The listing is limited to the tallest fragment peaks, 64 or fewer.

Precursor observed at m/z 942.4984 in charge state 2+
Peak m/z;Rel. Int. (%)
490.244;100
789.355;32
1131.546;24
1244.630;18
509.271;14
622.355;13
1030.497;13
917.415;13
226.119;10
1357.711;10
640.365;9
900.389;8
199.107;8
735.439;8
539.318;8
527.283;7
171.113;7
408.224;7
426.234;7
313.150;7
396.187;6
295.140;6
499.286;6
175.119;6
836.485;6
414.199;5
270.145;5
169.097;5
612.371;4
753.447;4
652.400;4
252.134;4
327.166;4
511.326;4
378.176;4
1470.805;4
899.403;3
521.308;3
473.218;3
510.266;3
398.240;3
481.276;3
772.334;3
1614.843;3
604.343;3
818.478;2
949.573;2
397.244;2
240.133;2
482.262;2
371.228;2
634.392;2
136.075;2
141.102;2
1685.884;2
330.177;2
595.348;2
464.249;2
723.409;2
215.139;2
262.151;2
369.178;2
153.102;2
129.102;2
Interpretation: TPAGSLLLTIQPSDPMSR
Probability: 99%
Not ruled out: nothing close
Chemical formula: C81H138N22O27S | Mass error: -0.0 ppm | Explained intensity: 87% | Bond coverage: 13 of 17 | Source protein: Cadherin-16 (Cdh16, O88338) | Organism: Mus musculus | Termini: one end was not made by the enzyme | Order not shown by the fragments: T1-P2, P12-D14, P15-M16
Fragment matches: y1 175.119, y2 262.151, y4 490.244, y7 789.355, y8 917.415, y9 1030.497, y10 1131.546, y11 1244.630, y12 1357.711, y13 1470.805, y15 1614.843, y16 1685.884, b2 199.107, b3 270.145, b4 327.166, b5 414.199, b6 527.283, b7 640.365, b8 753.447, y4-NH3 473.218, y7-NH3 772.334, y8-H2O 899.403, y8-NH3 900.389, b3-H2O 252.134, b5-H2O 396.187, b6-H2O 509.271, b7-H2O 622.355, b8-H2O 735.439, b9-H2O 836.485, b10-H2O 949.573, a2 171.113, a6 499.286, a7 612.371, int(PA-CO) 141.102, int(PA) 169.097, int(LT) 215.139, int(QP) 226.119, int(QPS-H2O) 295.140, int(QPS) 313.150, int(GSLL) 371.228, int(IQPS) 426.234, int(PAGSLL) 539.318

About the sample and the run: Sample from Mus musculus. Conditions of this sample: material: kidney mitochondrial membranes; genotype: wild type; health: healthy; time: age 4-5 weeks. The sample was digested using trypsin. Fragment spectra were generated by HCD and measured on Q Exactive HF.